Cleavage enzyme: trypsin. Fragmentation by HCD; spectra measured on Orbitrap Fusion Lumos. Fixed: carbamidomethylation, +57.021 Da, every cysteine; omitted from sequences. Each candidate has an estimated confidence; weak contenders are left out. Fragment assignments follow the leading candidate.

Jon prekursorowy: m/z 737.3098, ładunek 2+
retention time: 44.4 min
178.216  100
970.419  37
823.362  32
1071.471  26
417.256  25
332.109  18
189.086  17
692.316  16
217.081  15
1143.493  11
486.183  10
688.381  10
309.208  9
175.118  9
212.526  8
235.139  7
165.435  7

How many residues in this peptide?
The peptide is 11 residues long.

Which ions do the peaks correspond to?
175.12 y1, 189.09 a2, 217.08 b2, 332.11 b3, 417.26 y2, 486.18 b5-18, 692.32 y4, 823.36 y5, 970.42 y6, 1071.47 y7

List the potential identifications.
SEDATFMCDK[GG]R - secure, 99%

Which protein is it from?
Transcriptional repressor NF-X1 (NFX1, Q12986), residues 677 to 687.

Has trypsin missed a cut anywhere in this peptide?
The peptide contains none.

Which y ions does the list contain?
y1, y2, y4, y5, y6 and y7.

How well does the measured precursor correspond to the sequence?
The calculated m/z is 737.3085, so the error is +1.8 ppm.